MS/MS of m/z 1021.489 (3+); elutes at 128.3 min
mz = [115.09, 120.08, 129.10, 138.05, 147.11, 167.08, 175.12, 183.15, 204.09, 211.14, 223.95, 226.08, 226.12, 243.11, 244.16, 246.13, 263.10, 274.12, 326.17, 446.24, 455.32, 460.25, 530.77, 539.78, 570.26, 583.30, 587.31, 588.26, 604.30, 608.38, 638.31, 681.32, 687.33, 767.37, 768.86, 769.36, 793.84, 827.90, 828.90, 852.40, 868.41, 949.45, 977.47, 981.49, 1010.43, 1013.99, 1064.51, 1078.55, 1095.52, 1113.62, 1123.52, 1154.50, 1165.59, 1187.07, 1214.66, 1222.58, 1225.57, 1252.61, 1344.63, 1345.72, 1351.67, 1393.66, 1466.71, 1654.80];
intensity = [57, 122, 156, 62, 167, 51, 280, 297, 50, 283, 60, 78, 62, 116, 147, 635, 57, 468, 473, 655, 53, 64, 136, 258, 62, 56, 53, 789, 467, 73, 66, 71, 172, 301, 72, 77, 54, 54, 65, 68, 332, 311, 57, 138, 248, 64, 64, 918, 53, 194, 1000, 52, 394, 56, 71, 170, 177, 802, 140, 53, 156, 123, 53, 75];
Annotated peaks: 1123.52 b11 | 1078.55 y10 | 1252.61 y12 | 588.26 internal PLDFD | 446.24 y4 | 326.17 internal PLD | 604.30 y6 | 1165.59 y11 | 868.41 y8 | 767.37 y7 | 183.15 internal IP-CO | 211.14 internal IP | 175.12 y1 | 539.78 y10++ | 1010.43 b10 | 687.33 internal PLDFDV | 1351.67 y13 | 981.49 y9 | 530.77 y10-H2O++ | 120.08 imm. F | 226.12 internal PQ | 263.10 internal DF | 583.30 y11++ | 1095.52 a11 | 1466.71 y14
Matches: {"SSPPQMHSSAIPLDFDVSSPLTYGTPSSR isolated at M+1": "90%"}
Modifications: none
Chemical formula: C133H205N35O46S
Monoisotopic mass: 3060.4499 Da
Intensity explained: 65%
Precursor neutral mass: 3061.445 Da (M+1 peak)
Stretches of unproven order: S1-A10, P12-F15, G24-T25, P26-S28

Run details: The sample was taken from Homo sapiens. The sample: method: strong cation exchange fractionation; extract: strong cation exchange peptide fraction; fraction: SCX fraction 4. Note that fragmentation was by HCD.